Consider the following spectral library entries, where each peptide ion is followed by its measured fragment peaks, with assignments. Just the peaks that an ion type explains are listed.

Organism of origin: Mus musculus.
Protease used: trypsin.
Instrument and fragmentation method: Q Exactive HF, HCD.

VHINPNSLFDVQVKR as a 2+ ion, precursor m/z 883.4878
```
"175.119","140" y1
"209.139","118" a2
"212.103","27" internal-NP
"223.154","52" internal-HI-CO
"237.134","999" b2
"251.150","72" internal-HI
"303.213","46" y2
"332.207","35" b3-H2O
"350.218","555" b3
"365.192","68" internal-HIN
"436.266","73" a4
"464.260","296" b4
"530.339","43" y4
"629.411","204" y5
"651.862","128" y11^2
"708.875","31" y12^2
"744.432","55" y6
"765.421","55" y13^2
"833.955","145" y14^2
"874.470","30" p-H2O^2
"874.971","83" p-NH3^2
"875.478","115" b8
"891.507","115" y7
"1004.573","74" y8
"1074.576","39" y9-NH3
"1091.615","74" y9
"1137.568","46" b10
"1205.648","83" y10
"1285.686","63" y11-NH3
"1302.716","806" y11
"1398.739","31" y12-H2O
"1399.722","107" y12-NH3
"1416.755","571" y12
"1512.804","42" y13-NH3
"1529.847","437" y13
```
Probability correct: 0.99

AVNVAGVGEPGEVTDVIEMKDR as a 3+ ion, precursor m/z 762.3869
```
"171.113","236" b2
"175.119","144" y1
"186.124","273" internal-VN-CO
"187.071","140" internal-GE
"214.118","307" internal-VN
"228.133","58" internal-VAG
"284.124","190" internal-GEP
"285.156","858" b3
"290.145","58" y2
"342.179","48" internal-NVAG
"383.192","135" internal-VGEP
"384.226","205" b4
"418.240","69" y3
"455.263","44" b5
"495.254","74" b6-NH3
"512.284","79" b6
"549.281","130" y4
"594.327","48" b7-NH3
"599.265","92" internal-PGEVTD
"611.353","48" b7
"678.321","152" y5
"735.871","46" y13-H2O^2
"736.368","53" y13-H2O^2 13C
"744.871","999" y13^2
"791.408","185" y6
"800.390","55" y14-H2O^2
"837.905","139" y15^2
"890.475","213" y7
"915.951","123" y17^2
"951.469","118" y18^2
"1005.504","170" y8
"1106.550","431" y9
"1205.617","253" y10
"1334.662","52" y11
"1391.676","116" y12
"1488.737","715" y13
"1674.799","67" y15
```
Probability correct: 0.99

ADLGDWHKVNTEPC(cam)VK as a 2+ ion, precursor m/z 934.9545
```
"129.102","152" y1-H2O
"130.086","56" y1-NH3
"147.113","101" y1
"230.097","64" internal-PC(cam)-CO
"246.182","114" y2
"258.092","205" internal-PC(cam)
"324.146","122" internal-WH
"357.161","157" internal-PC(cam)V
"472.206","110" b5
"503.264","999" y4
"614.300","59" y5-H2O
"699.352","175" y11^2
"795.342","173" b7
"841.917","321" y14^2
"847.399","209" y7
"861.904","73" b15^2
"895.437","77" a8
"923.447","205" b8
"925.944","103" p-H2O^2
"946.460","376" y8
"1022.504","163" b9
"1074.561","388" y9
"1211.618","208" y10
"1348.615","77" b12-H2O
"1366.642","394" b12
```
Probability correct: 0.99